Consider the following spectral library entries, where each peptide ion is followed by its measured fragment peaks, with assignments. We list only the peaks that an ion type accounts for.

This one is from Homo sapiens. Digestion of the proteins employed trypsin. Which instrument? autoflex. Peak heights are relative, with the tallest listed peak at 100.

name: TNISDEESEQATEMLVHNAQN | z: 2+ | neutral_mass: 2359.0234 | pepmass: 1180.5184
mz        rel_int   annotation
446.1957  30        y(4)
566.2285  20        y(5)-NH3
583.2610  67        y(5)
660.2797  62        b(6)
682.3234  43        y(6)
789.3172  71        b(7)
795.4104  29        y(7)
858.3459  59        b(8)-H2O
926.4579  45        y(8)
1050.4673 26        b(19) 2+
1105.9863 26        b(20)-NH3 2+
1133.4532 24        b(10)
1156.5361 26        y(10)
1171.5159 19        parent-H2O 2+
1172.0114 100       parent-NH3 2+
1187.4833 29        b(11)-NH3
1227.5846 23        y(11)
//
Match probability: 99%

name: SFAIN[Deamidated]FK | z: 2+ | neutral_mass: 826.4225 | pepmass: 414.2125
mz        rel_int   annotation
207.1105  26        a(2)
294.1771  11        y(2)
300.1532  15        AIN[Deamidated] internal
409.2078  13        y(3)
419.2308  23        b(4)
522.2902  39        y(4)
593.3292  100       y(5)
740.3975  12        y(6)
//
Match probability: 98%

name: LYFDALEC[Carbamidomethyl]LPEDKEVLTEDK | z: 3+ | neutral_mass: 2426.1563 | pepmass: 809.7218
mz        rel_int   annotation
249.1597  9         a(2)
277.1521  17        b(2)
492.2336  7         y(4)
610.2854  11        b(5)
704.3912  6         y(6)
723.3705  6         b(6)
772.0265  15        y(19) 3+
788.3870  9         y(13) 2+
852.9152  9         y(14) 2+
853.4012  32        b(14)-H2O 2+
909.4431  20        y(15) 2+
944.9605  21        y(16) 2+
1002.4666 33        y(17) 2+
1076.0065 100       y(18) 2+
1157.5352 16        y(19) 2+
1302.6621 11        y(11)
//
Match probability: 99%

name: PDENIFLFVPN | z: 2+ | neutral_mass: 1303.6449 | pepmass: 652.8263
mz        rel_int   annotation
212.1002  20        y(2)-H2O
230.1115  100       y(2)
342.1230  37        b(3)
428.1720  43        a(4)
456.1662  29        b(4)
459.2195  21        y(4)-NH3
507.2905  24        FLFV internal
541.2598  48        a(5)
569.2499  20        b(5)
644.3078  17        parent-NH3 2+
699.2989  17        b(6)-NH3
716.3229  37        b(6)
801.4078  24        a(7)
812.3874  17        b(7)-NH3
829.4008  27        b(7)
959.4573  44        b(8)-NH3
//
Match probability: 99%

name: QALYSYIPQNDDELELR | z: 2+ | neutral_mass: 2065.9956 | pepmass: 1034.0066
mz        rel_int   annotation
288.1989  6         y(2)
313.1854  6         b(3)
476.2465  14        b(4)
527.2493  11        LYSY internal
545.2704  7         b(5)-H2O
546.2563  9         b(5)-NH3
563.2817  5         b(5)
708.3318  32        b(6)-H2O
709.3124  6         b(6)-NH3
726.3450  35        b(6)
811.4333  16        a(7)
821.4210  13        b(7)-H2O
822.4052  14        b(7)-NH3
839.4275  90        b(7)
889.4301  5         y(7)
934.4528  14        y(15) 2+
960.9799  7         y(16)-H2O 2+
1024.9929 17        parent-H2O 2+
1228.5834 100       y(10)
1341.6774 7         y(11)
//
Match probability: 99%